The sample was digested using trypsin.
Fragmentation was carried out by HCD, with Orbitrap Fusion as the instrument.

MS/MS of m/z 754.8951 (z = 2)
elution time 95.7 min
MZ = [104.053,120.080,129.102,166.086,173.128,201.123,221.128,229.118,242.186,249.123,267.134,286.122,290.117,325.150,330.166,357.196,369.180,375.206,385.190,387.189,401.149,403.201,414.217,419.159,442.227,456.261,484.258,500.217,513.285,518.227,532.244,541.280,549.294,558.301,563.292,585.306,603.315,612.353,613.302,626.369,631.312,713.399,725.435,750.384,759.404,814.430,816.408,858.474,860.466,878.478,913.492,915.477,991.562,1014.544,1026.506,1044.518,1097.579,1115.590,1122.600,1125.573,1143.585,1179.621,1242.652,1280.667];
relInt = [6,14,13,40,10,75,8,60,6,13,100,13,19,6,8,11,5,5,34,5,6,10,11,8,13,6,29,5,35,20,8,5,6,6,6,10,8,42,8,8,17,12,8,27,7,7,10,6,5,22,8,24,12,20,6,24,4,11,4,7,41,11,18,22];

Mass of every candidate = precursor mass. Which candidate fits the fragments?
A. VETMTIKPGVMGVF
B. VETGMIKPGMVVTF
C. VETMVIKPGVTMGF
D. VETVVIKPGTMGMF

Best fit: B
b and y ions that find a matching peak: 5 for A, 17 for B, 5 for C and 5 for D.

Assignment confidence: secure
Assignments:
104.053 immonium M
120.080 immonium F
166.086 y1
201.123 a2
229.118 b2
242.186 internal IK
249.123 y2-H2O
267.134 y2
286.122 internal PGM
290.117 internal TGM
330.166 b3
369.180 b4-H2O
385.190 internal PGMV
387.189 b4
403.201 internal TGMI
414.217 internal KPGM
419.159 internal ETGM
484.258 internal PGMVV
500.217 b5-H2O
518.227 b5
563.292 b11-H2O^2
585.306 internal PGMVVT
603.315 a6
613.302 b6-H2O
631.312 b6
750.384 y7
759.404 b7
860.466 y8-H2O
878.478 y8
991.562 y9
1026.506 b10-H2O
1044.518 b10
1115.590 a11
1122.600 y10
1125.573 b11-H2O
1143.585 b11
1179.621 y11
1242.652 b12
1280.667 y12